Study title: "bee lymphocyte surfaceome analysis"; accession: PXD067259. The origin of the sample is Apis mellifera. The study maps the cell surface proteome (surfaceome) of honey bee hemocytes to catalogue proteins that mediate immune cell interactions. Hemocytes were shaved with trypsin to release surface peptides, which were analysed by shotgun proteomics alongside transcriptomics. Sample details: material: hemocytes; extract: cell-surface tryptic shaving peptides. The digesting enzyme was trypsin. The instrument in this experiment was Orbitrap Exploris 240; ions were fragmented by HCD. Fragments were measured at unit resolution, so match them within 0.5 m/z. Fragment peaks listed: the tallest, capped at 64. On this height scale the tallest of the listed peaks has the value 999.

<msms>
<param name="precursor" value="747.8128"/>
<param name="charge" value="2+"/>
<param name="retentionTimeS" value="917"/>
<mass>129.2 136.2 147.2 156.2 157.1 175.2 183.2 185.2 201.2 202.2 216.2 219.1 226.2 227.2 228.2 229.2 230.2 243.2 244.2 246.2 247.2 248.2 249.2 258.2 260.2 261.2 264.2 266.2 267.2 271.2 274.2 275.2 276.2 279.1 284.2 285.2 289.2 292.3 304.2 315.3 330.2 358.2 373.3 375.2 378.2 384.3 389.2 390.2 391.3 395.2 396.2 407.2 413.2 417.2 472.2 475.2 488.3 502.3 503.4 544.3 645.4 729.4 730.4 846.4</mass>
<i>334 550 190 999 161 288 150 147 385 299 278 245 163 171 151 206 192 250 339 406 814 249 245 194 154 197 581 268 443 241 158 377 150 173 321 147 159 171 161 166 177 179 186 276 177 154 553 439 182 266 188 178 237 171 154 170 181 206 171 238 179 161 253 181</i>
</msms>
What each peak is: 156.2 y1+ | 284.2 y2+ | 413.2 y3+ | 544.3 y4+ | 645.4 y5+ | 846.4 y7+ | 488.3 y8++ | 292.3 b2+ | 407.2 b3+ | 266.2 y2-H2O+ | 274.2 b2-H2O+ | 275.2 b2-NH3+ | 389.2 b3-H2O+ | 502.3 b4-H2O+ | 264.2 a2+ | 136.2 Imm-Y
Call: QYDLENSTMEQH
How sure: 99%
Other candidates: none found
Modified residues: none; Chemical formula: C61H91N17O25S; Backbone bonds with an ion: 9 of 11; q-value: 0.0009; Source protein: Alpha-2-macroglobulin receptor-associated protein (411533, A0A7M7R552); Position in protein: 328-339; Species: Apis mellifera; Observed mass: 1493.611 Da; Termini: one end was not made by the enzyme; Stretches of unproven order: Q1-Y2, N6-S7